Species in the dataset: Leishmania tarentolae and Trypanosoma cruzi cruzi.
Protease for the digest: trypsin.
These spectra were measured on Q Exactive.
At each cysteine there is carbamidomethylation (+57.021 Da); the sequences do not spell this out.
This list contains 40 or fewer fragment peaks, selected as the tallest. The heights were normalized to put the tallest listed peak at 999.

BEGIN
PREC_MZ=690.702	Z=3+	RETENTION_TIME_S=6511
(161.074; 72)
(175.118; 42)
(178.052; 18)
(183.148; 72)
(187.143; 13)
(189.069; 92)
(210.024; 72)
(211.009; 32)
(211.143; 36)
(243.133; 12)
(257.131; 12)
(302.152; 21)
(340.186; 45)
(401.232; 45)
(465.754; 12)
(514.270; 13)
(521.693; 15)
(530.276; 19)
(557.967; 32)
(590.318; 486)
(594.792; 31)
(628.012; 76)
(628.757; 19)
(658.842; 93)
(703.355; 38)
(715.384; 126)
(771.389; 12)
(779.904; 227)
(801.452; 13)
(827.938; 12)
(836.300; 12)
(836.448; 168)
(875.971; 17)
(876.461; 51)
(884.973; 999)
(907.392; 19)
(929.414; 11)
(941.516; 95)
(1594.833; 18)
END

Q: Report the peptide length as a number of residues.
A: 17 residues.

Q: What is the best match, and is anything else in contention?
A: GMLPLEIKEEELREVER
Estimated probability: 99%

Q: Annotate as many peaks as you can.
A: 161.074 a2 | 175.118 y1 | 183.148 internal LP-CO | 189.069 b2 | 211.143 internal LP | 243.133 internal LE | 302.152 b3 | 340.186 internal PLE | 401.232 y6++ | 465.754 y7++ | 530.276 y8++ | 590.318 y14+++ | 594.792 y9++ | 628.012 y15+++ | 658.842 y10++ | 715.384 y11++ | 771.389 y12-NH3++ | 779.904 y12++ | 801.452 y6 | 827.938 y13-NH3++ | 836.448 y13++ | 875.971 y14-H2O++ | 876.461 y14-NH3++ | 884.973 y14++ | 941.516 y15++